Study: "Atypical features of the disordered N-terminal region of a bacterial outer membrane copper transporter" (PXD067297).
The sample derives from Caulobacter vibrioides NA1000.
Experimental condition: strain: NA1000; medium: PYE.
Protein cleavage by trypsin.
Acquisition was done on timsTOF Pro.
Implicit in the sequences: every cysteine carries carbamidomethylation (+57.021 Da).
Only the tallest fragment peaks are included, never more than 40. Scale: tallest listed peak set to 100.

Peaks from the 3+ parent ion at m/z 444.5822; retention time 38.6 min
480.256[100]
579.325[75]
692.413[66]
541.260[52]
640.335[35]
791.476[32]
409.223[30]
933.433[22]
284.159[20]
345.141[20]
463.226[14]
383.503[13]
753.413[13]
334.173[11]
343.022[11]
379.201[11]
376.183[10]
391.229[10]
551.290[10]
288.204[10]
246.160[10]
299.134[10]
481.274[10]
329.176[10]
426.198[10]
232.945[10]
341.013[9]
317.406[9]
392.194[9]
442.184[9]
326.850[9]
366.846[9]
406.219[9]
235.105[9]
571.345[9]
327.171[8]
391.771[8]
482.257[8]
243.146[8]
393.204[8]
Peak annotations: 246.160 is y2 +AR; 409.223 is y3 +Y; 480.256 is y4 +A; 579.325 is y5 +V; 692.413 is y6 +I; 791.476 is y7 +V; 345.141 is b4; 541.260 is b6 +PV; 640.335 is b7 +V; 753.413 is b8 +I; 392.194 is y3-NH3; 463.226 is y4-NH3; 334.173 is internal-VAY
Call: SAADPVVIVAYAR
Confidence: very strong
Chemical formula: C60H98N16O18 | Matched intensity: 63% | Bonds covered: 7 of 12 | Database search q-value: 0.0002 | Precursor neutral mass: 1330.725 Da | Order not shown by the fragments: S1-D4, P5-V6, A12-R13